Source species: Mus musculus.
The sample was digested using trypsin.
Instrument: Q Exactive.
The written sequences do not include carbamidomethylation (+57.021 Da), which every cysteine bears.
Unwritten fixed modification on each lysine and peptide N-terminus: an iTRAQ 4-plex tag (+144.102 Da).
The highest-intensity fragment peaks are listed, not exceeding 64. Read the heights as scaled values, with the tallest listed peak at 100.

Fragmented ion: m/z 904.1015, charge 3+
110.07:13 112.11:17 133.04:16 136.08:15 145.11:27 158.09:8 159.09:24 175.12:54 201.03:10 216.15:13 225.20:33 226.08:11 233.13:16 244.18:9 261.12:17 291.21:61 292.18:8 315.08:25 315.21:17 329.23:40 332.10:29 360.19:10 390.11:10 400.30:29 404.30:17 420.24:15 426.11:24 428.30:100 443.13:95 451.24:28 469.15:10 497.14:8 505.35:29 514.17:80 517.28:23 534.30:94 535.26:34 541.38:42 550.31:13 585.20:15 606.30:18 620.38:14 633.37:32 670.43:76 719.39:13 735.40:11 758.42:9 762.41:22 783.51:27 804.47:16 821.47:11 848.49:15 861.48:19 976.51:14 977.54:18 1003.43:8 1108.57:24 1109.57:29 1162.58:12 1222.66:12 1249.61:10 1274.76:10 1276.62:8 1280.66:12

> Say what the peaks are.
428.30 b3 | 534.30 y4 | 670.43 b5 | 175.12 y1 | 541.38 b4 | 329.23 b2 | 633.37 y5 | 400.30 a3 | 783.51 b6 | 145.11 cleaved tag | 517.28 y4-17 | 762.41 y6 | 861.48 y7 | 133.04 imm(C(cam)) | 136.08 imm(Y) | 976.51 y8 | 216.15 b1 | 1162.58 y10 | 390.11 CND internal | 1249.61 y11 | 360.19 VPY internal | 158.09 y1-17

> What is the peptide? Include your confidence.
ALVLELCCNDESGEDVEVPYVR
Certainty: 0.99

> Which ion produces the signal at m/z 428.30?
Peak m/z 428.30 -> b3: the first 3 residues (ALV), charge 1+.